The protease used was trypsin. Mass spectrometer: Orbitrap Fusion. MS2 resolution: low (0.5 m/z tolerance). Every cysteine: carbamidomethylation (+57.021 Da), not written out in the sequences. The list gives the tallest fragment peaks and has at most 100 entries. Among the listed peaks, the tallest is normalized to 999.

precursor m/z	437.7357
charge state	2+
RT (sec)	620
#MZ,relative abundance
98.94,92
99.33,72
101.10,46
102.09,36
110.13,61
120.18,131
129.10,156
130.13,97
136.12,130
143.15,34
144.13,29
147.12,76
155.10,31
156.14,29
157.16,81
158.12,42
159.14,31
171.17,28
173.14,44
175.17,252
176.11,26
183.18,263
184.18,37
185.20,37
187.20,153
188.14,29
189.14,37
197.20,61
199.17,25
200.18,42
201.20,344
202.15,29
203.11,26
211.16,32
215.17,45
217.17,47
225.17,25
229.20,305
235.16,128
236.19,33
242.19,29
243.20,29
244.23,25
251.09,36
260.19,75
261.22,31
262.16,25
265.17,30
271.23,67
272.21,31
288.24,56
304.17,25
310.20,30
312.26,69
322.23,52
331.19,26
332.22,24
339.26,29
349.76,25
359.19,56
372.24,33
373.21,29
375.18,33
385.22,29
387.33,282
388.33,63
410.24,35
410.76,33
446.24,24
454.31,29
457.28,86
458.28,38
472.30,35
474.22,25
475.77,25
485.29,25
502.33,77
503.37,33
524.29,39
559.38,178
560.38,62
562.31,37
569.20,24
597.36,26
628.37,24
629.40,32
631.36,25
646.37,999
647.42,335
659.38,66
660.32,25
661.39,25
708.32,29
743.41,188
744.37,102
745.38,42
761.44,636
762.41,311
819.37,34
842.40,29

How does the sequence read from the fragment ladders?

With a charge of 2+, the precursor at m/z 437.7357 amounts to 873.457 Da as a neutral molecule.

Starting from water plus a proton (19.018), the y series reads from the C-terminus:
y1 175.17: +156.15 = R
y3 387.33: +212.16 = tentatively D + P, or L/I + V, order unknown
y4 502.33: +115.00 = D
y5 559.38: +57.05 = G
y6 646.37: +86.99 = S
y7 761.44: +115.07 = D
Remaining mass between the last y ion and MH+: 113.02 = L/I

These steps get as far as LDSGD<212.16>R, leaving the gaps open. L stands for leucine or isoleucine, which have the same mass.

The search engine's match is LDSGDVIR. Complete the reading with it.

212.16: VI, 212.152 by calculation
The whole peptide comes to 873.456 Da, against 873.457 measured.

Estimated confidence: 99%
Ion assignments: 175.17 [y1]; 387.33 [y3]; 502.33 [y4]; 559.38 [y5]; 646.37 [y6]; 761.44 [y7]; 229.20 [b2]; 157.16 [y1-H2O]; 485.29 [y4-NH3]; 628.37 [y6-H2O]; 629.40 [y6-NH3]; 743.41 [y7-H2O]; 211.16 [b2-H2O]; 201.20 [a2]; 388.33 [y3 iso1]; 503.37 [y4 iso1]; 560.38 [y5 iso1]; 647.42 [y6 iso1]; 762.41 [y7 iso1]